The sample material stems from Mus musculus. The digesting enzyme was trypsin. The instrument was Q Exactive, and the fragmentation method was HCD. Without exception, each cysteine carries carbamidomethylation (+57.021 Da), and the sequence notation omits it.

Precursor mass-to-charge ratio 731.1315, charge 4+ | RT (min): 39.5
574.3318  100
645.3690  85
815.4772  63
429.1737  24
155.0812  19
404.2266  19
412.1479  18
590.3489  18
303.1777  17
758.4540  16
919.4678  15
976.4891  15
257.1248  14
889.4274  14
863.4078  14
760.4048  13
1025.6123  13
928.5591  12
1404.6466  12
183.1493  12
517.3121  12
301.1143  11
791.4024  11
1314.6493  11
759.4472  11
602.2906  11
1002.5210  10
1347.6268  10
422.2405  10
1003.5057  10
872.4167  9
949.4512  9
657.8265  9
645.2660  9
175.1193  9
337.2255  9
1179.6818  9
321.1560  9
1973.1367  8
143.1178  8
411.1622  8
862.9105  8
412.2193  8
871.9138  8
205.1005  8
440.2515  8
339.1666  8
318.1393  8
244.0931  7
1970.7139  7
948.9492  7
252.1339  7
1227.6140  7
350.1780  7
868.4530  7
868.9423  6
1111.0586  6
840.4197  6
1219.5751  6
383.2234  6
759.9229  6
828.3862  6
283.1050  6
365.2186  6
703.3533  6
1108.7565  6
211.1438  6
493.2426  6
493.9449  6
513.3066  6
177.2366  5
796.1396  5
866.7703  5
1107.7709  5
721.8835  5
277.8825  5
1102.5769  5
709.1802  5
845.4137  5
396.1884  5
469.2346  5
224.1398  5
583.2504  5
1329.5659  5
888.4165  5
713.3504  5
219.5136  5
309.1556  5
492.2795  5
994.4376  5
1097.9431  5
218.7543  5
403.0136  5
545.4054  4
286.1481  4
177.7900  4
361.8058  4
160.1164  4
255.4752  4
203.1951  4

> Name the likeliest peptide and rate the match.
1. GDAGQPGEKGPPGAQGPPGSPGPLGIAGLTGAR 99%

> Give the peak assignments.
155.0812	internal PG
175.1193	y1
183.1493	internal PL-CO
211.1438	internal PL
244.0931	b3
252.1339	internal GPP
257.1248	internal AGQ
283.1050	b4-H2O
286.1481	y3-NH3
301.1143	b4
303.1777	y3
309.1556	internal GPPG
339.1666	internal PPGS
365.2186	internal PGPL
396.1884	internal PGSPG
404.2266	y4
411.1622	b5-H2O
412.1479	b5-NH3
412.2193	internal PGEK
422.2405	internal PGPLG
429.1737	b5
493.2426	internal PPGSPG
513.3066	y11++
517.3121	y5
574.3318	y6
583.2504	b7
590.3489	y13++
645.3690	y7
758.4540	y8
815.4772	y9
828.3862	b19++
862.9105	b20-H2O++
863.4078	b20-NH3++
871.9138	b20++
872.4167	b20++ 13C
928.5591	y10
948.9492	b22++
949.4512	b22++ 13C
1025.6123	y11
1179.6818	y13
1219.5751	b14
1347.6268	b15
1404.6466	b16